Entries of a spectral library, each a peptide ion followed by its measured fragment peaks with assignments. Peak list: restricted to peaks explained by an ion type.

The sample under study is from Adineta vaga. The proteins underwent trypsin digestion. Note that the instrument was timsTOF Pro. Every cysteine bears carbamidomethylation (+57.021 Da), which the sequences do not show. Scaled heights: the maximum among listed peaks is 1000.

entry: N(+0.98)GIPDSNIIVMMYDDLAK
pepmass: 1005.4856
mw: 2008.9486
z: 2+
ms2:
  286.141: 47  # b3
  300.121: 35  # internal PDS
  355.196: 17  # a4
  383.194: 36  # b4
  414.164: 107  # internal PDSN
  446.263: 55  # y4
  498.223: 20  # b5
  525.164: 16  # internal MYDD
  527.247: 288  # internal PDSNI
  557.256: 35  # a6
  561.292: 63  # y5
  585.254: 70  # b6
  640.332: 204  # internal PDSNII
  682.273: 67  # b7-NH3
  699.295: 92  # b7
  724.354: 231  # y6
  784.385: 20  # a8
  794.366: 65  # b8-H2O
  795.358: 89  # b8-NH3
  812.379: 240  # b8
  853.911: 47  # y15-H2O^2
  854.409: 72  # y15-NH3^2
  855.394: 217  # y7
  862.917: 1000  # y15^2
  907.450: 33  # b9-H2O
  908.441: 54  # b9-NH3
  919.460: 30  # y16^2
  919.957: 59  # y16^2 M+1
  925.463: 146  # b9
  986.434: 297  # y8
  996.981: 41  # prec-NH3^2
  1024.529: 112  # b10
  1085.501: 308  # y9
  1155.571: 44  # b11
  1198.583: 284  # y10
  1311.675: 43  # y11
  1425.720: 23  # y12
  1426.718: 25  # y12 M+1
Probability: 0.98

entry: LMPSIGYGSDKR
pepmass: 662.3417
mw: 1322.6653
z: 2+
ms2:
  217.136: 43  # a2
  245.132: 32  # b2
  258.144: 14  # internal SIG
  280.165: 47  # internal PSI-H2O
  286.190: 45  # y2-NH3
  298.174: 22  # internal PSI
  303.215: 305  # y2
  316.131: 14  # internal MPS
  355.195: 35  # internal PSIG
  448.235: 31  # y8^2
  488.244: 18  # y4-NH3
  491.749: 41  # y9^2
  505.271: 14  # y4
  518.262: 40  # internal PSIGY
  531.274: 21  # y10-H2O^2
  540.280: 1000  # y10^2
  545.268: 31  # y5-NH3
  562.293: 377  # y5
  605.795: 153  # y11^2
  653.835: 17  # prec-NH3^2
  708.336: 26  # y6-NH3
  725.358: 299  # y6
  765.348: 47  # y7-NH3
  782.380: 988  # y7
  888.435: 41  # b9-H2O
  895.462: 323  # y8
  964.489: 37  # y9-H2O
  982.496: 334  # y9
  1079.549: 613  # y10
Probability: 0.85
Runners-up: IMPSIGYGSDKR (0.15)